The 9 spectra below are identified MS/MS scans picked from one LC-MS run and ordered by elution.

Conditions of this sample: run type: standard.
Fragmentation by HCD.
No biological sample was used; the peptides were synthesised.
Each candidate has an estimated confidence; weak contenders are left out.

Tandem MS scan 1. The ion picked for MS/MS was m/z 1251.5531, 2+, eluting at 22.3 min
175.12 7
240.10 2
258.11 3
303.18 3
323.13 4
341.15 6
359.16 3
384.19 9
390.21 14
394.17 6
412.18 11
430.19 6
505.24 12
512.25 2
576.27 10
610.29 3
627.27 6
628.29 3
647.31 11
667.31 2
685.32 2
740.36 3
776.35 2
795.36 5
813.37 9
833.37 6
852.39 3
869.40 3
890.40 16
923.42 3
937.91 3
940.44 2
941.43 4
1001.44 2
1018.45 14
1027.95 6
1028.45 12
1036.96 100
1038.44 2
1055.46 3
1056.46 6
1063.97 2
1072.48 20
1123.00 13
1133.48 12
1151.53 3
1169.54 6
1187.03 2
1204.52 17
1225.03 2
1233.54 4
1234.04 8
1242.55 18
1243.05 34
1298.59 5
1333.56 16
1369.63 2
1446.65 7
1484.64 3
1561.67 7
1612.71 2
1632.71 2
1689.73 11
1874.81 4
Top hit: EQTAPTGQGADIEADQGGEAADSQR
Conf.: almost certain
Modifications: none; Elemental formula: C98H156N32O45; Observed mass: 2501.092 Da
Fragment assignments:
* 175.12 = y1
* 240.10 = b2-H2O
* 258.11 = b2
* 303.18 = y2
* 341.15 = b3-H2O
* 359.16 = b3
* 384.19 = int. PTGQ
* 390.21 = y3
* 412.18 = b4-H2O
* 430.19 = b4
* 505.24 = y4
* 512.25 = int. PTGQGA
* 576.27 = y5
* 610.29 = b6-H2O
* 628.29 = b6
* 647.31 = y6
* 667.31 = b7-H2O
* 685.32 = b7
* 776.35 = y7
* 795.36 = b8-H2O
* 813.37 = b8
* 833.37 = y8
* 852.39 = b9-H2O
* 890.40 = y9
* 923.42 = b10-H2O
* 937.91 = y19^2
* 941.43 = b10
* 1001.44 = y10-NH3
* 1018.45 = y10
* 1027.95 = y21-H2O^2
* 1028.45 = y21-NH3^2
* 1036.96 = y21^2
* 1038.44 = b11-H2O
* 1056.46 = b11
* 1063.97 = y22-NH3^2
* 1072.48 = y22^2
* 1123.00 = y23^2
* 1133.48 = y11
* 1151.53 = b12-H2O
* 1169.54 = b12
* 1187.03 = y24^2
* 1204.52 = y12
* 1242.55 = p-H2O^2
* 1243.05 = p-NH3^2
* 1298.59 = b13
* 1333.56 = y13
* 1369.63 = b14
* 1446.65 = y14
* 1484.64 = b15
* 1561.67 = y15
* 1612.71 = b16
* 1632.71 = y16
* 1689.73 = y17
* 1874.81 = y19

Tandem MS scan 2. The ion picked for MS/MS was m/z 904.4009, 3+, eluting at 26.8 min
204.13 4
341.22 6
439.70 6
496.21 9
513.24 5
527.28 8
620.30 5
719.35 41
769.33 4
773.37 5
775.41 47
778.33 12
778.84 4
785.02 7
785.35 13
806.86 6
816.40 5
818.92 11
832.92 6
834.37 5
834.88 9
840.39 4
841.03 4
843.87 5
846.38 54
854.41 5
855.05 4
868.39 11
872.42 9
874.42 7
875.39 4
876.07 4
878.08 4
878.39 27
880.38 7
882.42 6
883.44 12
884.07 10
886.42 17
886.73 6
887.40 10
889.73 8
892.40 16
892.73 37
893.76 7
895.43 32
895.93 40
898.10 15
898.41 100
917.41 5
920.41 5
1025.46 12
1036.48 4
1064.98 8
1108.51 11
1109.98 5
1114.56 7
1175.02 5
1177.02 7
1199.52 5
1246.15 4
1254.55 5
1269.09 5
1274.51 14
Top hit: SSPSHSTTSGETDPTTIFPC[Carbamidomethyl]KEC[Carbamidomethyl]GK
Conf.: highly likely
Modifications: carbamidomethylation on C20 and carbamidomethylation on C23; Elemental formula: C111H175N31O44S2; Observed mass: 2710.181 Da
Fragment assignments:
* 204.13 = y2
* 439.70 = y7^2
* 496.21 = b5
* 513.24 = y8^2
* 620.30 = y10^2
* 719.35 = y12^2
* 778.33 = b16-H2O^2
* 785.35 = b8
* 834.88 = b17-H2O^2
* 843.87 = b17^2
* 846.38 = y23^3
* 875.39 = y24^3
* 878.39 = y7
* 898.41 = p-H2O^3
* 917.41 = b18^2
* 920.41 = y16^2
* 1025.46 = y8
* 1064.98 = y19^2
* 1108.51 = y20^2
* 1177.02 = y21^2
* 1254.55 = b23^2
* 1269.09 = y23^2
* 1274.51 = b13

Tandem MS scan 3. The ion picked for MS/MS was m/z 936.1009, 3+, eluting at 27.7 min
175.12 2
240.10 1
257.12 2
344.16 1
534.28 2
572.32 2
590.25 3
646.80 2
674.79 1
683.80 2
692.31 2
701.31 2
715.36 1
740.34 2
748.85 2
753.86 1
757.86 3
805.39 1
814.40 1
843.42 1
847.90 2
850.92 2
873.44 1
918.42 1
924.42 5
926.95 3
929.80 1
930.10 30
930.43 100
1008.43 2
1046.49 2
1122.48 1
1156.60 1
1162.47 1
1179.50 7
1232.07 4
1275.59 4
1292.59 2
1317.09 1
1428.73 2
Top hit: QQSPDADRVDSTTLLGNAC[Carbamidomethyl]QDC[Carbamidomethyl]AKR
Conf.: highly likely
Modifications: carbamidomethylation on C19 and carbamidomethylation on C22; Elemental formula: C110H184N38O44S2; Observed mass: 2805.281 Da
Fragment assignments:
* 175.12 = y1
* 240.10 = b2-NH3
* 257.12 = b2
* 344.16 = b3
* 534.28 = y4
* 590.25 = y10^2
* 646.80 = y11^2
* 692.31 = b13-H2O^2
* 701.31 = b13^2
* 748.85 = b14-H2O^2
* 753.86 = y13^2
* 757.86 = b14^2
* 805.39 = b15-H2O^2
* 814.40 = b15^2
* 847.90 = y15^2
* 930.10 = p-H2O^3
* 930.43 = p-NH3^3
* 1008.43 = y8
* 1122.48 = y9
* 1162.47 = y10-NH3
* 1179.50 = y10
* 1232.07 = y22^2
* 1275.59 = y23^2
* 1292.59 = y11

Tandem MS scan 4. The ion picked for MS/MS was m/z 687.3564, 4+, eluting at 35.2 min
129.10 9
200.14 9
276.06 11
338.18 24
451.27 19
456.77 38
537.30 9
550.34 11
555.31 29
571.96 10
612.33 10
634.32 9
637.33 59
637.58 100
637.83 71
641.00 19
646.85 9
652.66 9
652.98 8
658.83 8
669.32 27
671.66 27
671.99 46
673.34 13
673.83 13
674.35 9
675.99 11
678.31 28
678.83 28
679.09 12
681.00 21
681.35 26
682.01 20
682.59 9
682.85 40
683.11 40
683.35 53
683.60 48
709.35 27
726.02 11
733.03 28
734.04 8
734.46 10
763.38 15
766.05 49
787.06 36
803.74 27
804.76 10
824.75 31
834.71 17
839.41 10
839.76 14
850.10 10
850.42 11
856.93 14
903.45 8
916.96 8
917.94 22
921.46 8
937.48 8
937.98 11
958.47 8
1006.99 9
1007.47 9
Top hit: SIHIVALGNEGDTFHQDNRPSGLIR
Conf.: highly likely
Modifications: none; Elemental formula: C118H188N38O38; Observed mass: 2745.396 Da
Fragment assignments:
* 338.18 = b3
* 451.27 = b4
* 456.77 = y8^2
* 537.30 = b11-H2O^2
* 550.34 = b5
* 637.33 = y23^4
* 637.58 = y23^4 13C
* 637.83 = y11-H2O^2
* 646.85 = y11^2
* 652.66 = y17^3
* 671.66 = y18^3
* 682.85 = p-H2O^4
* 683.11 = p-NH3^4
* 709.35 = y19^3
* 733.03 = y20^3
* 734.46 = b7
* 766.05 = y21^3
* 803.74 = y22^3
* 856.93 = y15^2
* 917.94 = b17^2
* 921.46 = y16^2
* 1006.99 = y18^2

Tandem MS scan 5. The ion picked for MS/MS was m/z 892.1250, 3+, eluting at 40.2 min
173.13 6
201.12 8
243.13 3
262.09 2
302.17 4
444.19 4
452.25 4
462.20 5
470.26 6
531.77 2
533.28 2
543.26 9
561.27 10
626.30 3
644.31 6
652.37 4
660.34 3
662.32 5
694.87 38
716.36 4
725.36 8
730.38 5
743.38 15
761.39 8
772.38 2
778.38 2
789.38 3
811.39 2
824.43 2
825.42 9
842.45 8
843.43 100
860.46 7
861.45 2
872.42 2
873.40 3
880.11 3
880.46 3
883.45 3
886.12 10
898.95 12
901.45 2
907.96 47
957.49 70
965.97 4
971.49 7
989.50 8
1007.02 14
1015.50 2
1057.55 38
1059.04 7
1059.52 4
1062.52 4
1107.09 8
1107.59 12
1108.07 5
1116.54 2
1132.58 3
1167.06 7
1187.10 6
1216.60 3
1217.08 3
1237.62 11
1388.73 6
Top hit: TVTC[Carbamidomethyl]VTVVEPEAPPSPDVLQAATHR
Conf.: highly likely
Modifications: carbamidomethylation on C4; Elemental formula: C115H188N32O39S; Observed mass: 2673.353 Da
Fragment assignments:
* 173.13 = a2
* 201.12 = b2
* 262.09 = int. TC[Carbamidomethyl]
* 302.17 = b3
* 444.19 = b4-H2O
* 462.20 = b4
* 533.28 = a5
* 543.26 = b5-H2O
* 561.27 = b5
* 644.31 = b6-H2O
* 662.32 = b6
* 694.87 = y13^2
* 730.38 = y14^2
* 743.38 = b7-H2O
* 761.39 = b7
* 825.42 = y23^3
* 842.45 = b8-H2O
* 843.43 = y16^2
* 860.46 = b8
* 886.12 = p-H2O^3
* 898.95 = y17-H2O^2
* 907.96 = y17^2
* 957.49 = y18^2
* 971.49 = b9-H2O
* 989.50 = b9
* 1007.02 = y19^2
* 1057.55 = y20^2
* 1107.09 = y21^2
* 1107.59 = y10
* 1187.10 = y22^2
* 1237.62 = y23^2
* 1388.73 = y13

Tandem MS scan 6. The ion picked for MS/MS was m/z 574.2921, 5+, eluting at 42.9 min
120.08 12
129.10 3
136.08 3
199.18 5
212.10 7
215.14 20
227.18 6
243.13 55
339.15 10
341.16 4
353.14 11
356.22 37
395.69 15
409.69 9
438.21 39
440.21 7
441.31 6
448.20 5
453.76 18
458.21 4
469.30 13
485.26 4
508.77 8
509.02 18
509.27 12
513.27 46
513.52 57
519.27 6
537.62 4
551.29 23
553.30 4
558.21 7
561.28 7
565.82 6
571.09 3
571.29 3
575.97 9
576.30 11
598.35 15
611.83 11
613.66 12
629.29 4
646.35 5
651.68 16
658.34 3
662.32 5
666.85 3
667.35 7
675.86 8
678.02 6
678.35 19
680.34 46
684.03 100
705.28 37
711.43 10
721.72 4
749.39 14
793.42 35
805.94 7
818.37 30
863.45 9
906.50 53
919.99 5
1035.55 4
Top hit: C[Carbamidomethyl]PHYFLPNLDLFQGKPHSALENAAK
Conf.: highly likely
Modifications: carbamidomethylation on C1; Elemental formula: C131H195N35O36S; Observed mass: 2866.424 Da
Fragment assignments:
* 120.08 = immonium F
* 129.10 = y1-H2O
* 136.08 = immonium Y
* 353.14 = b5^2
* 409.69 = b6^2
* 440.21 = int. PNLD
* 448.20 = int. HYF
* 458.21 = b7^2
* 519.27 = y10^2
* 537.62 = y15^3
* 553.30 = int. PNLDL
* 558.21 = b4
* 561.28 = int. HYFL
* 575.97 = y16^3
* 576.30 = y16^3 13C
* 611.83 = y12^2
* 613.66 = y17^3
* 629.29 = b10^2
* 651.68 = y18^3
* 658.34 = int. PHYFL
* 666.85 = y13-H2O^2
* 667.35 = y13-NH3^2
* 675.86 = y13^2
* 684.03 = y19^3
* 705.28 = b5
* 721.72 = y20^3
* 749.39 = y14^2
* 805.94 = y15^2
* 818.37 = b6
* 863.45 = y16^2
* 919.99 = y17^2

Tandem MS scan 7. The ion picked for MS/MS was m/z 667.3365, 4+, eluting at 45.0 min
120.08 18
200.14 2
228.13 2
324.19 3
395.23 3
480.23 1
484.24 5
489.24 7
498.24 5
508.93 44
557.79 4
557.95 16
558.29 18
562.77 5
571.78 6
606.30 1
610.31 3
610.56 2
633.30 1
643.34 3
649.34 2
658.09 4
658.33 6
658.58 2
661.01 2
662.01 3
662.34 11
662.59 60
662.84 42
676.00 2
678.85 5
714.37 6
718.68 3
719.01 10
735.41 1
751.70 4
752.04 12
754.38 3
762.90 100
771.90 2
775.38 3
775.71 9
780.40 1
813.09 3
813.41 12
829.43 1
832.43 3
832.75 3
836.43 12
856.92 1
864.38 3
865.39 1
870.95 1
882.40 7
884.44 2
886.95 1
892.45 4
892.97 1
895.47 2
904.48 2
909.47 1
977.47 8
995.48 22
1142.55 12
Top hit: TAGAHIDESLFPAANMNEHLSSLIK
Conf.: highly likely
Modifications: none; Elemental formula: C116H184N32O38S; Observed mass: 2665.317 Da
Fragment assignments:
* 120.08 = immonium F
* 489.24 = b10-H2O^2
* 498.24 = b10^2
* 508.93 = y14^3
* 557.95 = y15^3
* 558.29 = y15^3 13C
* 562.77 = b11-H2O^2
* 571.78 = b11^2
* 643.34 = y11^2
* 662.84 = p-H2O^4
* 678.85 = y12^2
* 714.37 = y13^2
* 754.38 = y14-NH3^2
* 762.90 = y14^2
* 813.09 = y22^3
* 836.43 = y15^2
* 864.38 = b9-H2O
* 882.40 = b9
* 892.97 = y16^2
* 977.47 = b10-H2O
* 995.48 = b10
* 1142.55 = b11

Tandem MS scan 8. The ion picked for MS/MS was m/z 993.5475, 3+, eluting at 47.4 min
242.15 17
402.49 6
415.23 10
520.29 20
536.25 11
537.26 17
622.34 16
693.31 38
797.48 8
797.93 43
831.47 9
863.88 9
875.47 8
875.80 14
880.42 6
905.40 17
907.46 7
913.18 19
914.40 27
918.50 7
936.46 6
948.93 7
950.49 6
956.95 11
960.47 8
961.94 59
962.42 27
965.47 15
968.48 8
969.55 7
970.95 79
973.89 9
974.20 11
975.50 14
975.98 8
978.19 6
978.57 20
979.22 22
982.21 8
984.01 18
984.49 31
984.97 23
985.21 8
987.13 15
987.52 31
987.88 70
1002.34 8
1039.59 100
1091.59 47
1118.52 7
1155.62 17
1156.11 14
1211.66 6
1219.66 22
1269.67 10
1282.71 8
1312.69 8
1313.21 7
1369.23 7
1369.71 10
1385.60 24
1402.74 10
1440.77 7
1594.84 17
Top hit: LQLSVQKPEQVIKEDVSELRNELQR
Conf.: highly likely
Modifications: none; Elemental formula: C128H220N38O43; Observed mass: 2977.621 Da
Fragment assignments:
* 242.15 = b2
* 520.29 = y8-H2O^2
* 622.34 = y10^2
* 797.48 = b7
* 875.47 = y22^3
* 875.80 = y22^3 13C
* 987.88 = p-NH3^3
* 1091.59 = y18^2
* 1155.62 = y19^2
* 1219.66 = y20^2
* 1312.69 = y22^2
* 1369.23 = y23^2
* 1402.74 = b24^2

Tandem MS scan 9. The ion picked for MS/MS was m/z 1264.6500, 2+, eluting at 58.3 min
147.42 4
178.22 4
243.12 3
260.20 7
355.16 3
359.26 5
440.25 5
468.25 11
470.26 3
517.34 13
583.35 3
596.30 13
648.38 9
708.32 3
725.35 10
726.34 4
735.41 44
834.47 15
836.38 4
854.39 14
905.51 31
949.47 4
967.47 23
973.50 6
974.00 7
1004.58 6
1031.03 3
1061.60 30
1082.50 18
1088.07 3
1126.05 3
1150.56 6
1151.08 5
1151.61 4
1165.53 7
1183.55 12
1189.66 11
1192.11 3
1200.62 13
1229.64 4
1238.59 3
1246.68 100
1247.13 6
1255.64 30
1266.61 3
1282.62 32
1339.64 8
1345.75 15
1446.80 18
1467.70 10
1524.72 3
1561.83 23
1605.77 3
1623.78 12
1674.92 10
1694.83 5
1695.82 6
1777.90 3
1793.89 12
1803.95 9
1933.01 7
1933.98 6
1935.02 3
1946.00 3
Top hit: AGPELQEELDTVGQGVAVSMGTVLK
Conf.: almost certain
Modifications: none; Elemental formula: C108H182N28O39S; Observed mass: 2527.285 Da
Fragment assignments:
* 260.20 = y2
* 355.16 = b4
* 359.26 = y3
* 440.25 = a5
* 468.25 = b5
* 517.34 = y5
* 596.30 = b6
* 648.38 = y6
* 708.32 = b7-NH3
* 725.35 = b7
* 735.41 = y7
* 834.47 = y8
* 836.38 = b8-H2O
* 854.39 = b8
* 905.51 = y9
* 949.47 = b9-H2O
* 967.47 = b9
* 1004.58 = y10
* 1031.03 = y20^2
* 1061.60 = y11
* 1082.50 = b10
* 1165.53 = b11-H2O
* 1183.55 = b11
* 1189.66 = y12
* 1192.11 = y23-NH3^2
* 1200.62 = y23^2
* 1229.64 = y13-NH3
* 1246.68 = y13
* 1255.64 = p-H2O^2
* 1282.62 = b12
* 1339.64 = b13
* 1345.75 = y14
* 1446.80 = y15
* 1467.70 = b14
* 1524.72 = b15
* 1561.83 = y16
* 1605.77 = b16-H2O
* 1623.78 = b16
* 1674.92 = y17
* 1694.83 = b17
* 1695.82 = b17 13C
* 1793.89 = b18
* 1803.95 = y18
* 1933.01 = y19